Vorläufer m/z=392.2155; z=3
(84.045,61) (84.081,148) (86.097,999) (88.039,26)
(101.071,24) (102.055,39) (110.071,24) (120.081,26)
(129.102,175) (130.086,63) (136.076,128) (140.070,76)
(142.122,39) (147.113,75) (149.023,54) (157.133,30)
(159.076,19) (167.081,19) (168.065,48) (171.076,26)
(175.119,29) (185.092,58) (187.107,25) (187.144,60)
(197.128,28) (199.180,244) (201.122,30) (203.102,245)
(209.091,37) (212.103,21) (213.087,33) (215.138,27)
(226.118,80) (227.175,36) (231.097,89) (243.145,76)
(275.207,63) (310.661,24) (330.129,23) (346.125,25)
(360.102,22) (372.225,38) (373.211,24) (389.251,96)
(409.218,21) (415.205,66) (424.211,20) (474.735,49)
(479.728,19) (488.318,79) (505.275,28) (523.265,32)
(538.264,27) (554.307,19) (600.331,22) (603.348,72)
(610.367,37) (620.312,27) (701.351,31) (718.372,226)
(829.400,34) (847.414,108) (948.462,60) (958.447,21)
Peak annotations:
E-H2O immonium	84.045
K-NH3 immonium	84.081
L/I immonium	86.097
D immonium	88.039
E immonium	102.055
y1-H2O	129.102
y1-NH3	130.086
y1	147.113
int. LT-CO	187.144
int. LT-H2O	197.128
a2	199.180
int. TE-CO	203.102
int. TE-H2O	213.087
int. LT	215.138
b2	227.175
int. TE	231.097
int. NK	243.145
y2	275.207
int. DDV	330.129
int. TED	346.125
int. EDD	360.102
y3-NH3	372.225
y3	389.251
y7-H2O²⁺	415.205
y7²⁺	424.211
y8²⁺	474.735
y4	488.318
y5	603.348
y6-NH3	701.351
y6	718.372
y7-H2O	829.400
y7	847.414
y8	948.462
Peptide matches: {"LLTEDDVNKK": "99%"}
Mods: none | Formula: C50H87N13O19 | Mass error: +0.5 ppm | Matched intensity: 76% | Backbone bonds with an ion: 8 of 9 | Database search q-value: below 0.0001 | Protein match: TOM70 (MEDL_47691, A0A8S3TN41) | Organism: Mytilus edulis | Observed mass: 1173.625 Da

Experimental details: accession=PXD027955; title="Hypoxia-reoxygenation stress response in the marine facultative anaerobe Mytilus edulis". Organism(s): Mytilus edulis. Sample details: material: digestive gland mitochondria; extract: phosphoprotein enrichment; treatment: normoxic control. The peptides result from digestion with trypsin. Data acquired on Q Exactive.